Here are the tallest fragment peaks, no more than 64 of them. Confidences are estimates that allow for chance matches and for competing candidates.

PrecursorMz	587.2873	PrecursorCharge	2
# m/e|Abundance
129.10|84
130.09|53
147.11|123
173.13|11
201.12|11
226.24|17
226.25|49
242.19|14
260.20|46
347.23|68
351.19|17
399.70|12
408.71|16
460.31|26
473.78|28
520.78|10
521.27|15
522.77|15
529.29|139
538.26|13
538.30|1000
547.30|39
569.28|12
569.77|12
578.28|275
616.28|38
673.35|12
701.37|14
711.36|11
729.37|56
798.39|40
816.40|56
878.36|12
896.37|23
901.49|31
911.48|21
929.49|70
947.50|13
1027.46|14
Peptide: ERFNS[Phospho]LSLK
P(correct): 0.50
Alternatives: ERFNS[Phospho]ISLK, probability 0.50
Measured neutral mass: 1172.560 Da
Matched peaks (first sequence): y1-H2O at 129.10; y1-NH3 at 130.09; y1 at 147.11; int LS-CO at 173.13; int LS at 201.12; y2-H2O at 242.19; y2 at 260.20; y3 at 347.23; b7-H3PO4^2 at 408.71; y4 at 460.31; y8-H3PO4^2 at 473.78; y8^2 at 522.77; p-H3PO4^2 at 538.30; p-H2O^2 at 578.28; b5-H3PO4 at 616.28; b6-H3PO4 at 729.37; b7-H3PO4 at 816.40; b7-H2O at 896.37; b8-H3PO4 at 929.49; b8 at 1027.46

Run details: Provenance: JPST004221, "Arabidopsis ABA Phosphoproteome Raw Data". The sample was taken from Arabidopsis thaliana. Conditions of this sample: strain: Col-0; genotype: wild type; material: root; treatment: abscisic acid (ABA); dose: 50 µM; time: 0 min; extract: phosphopeptide enrichment (HAMMOC). Digested with trypsin. These are HCD spectra acquired on Q Exactive.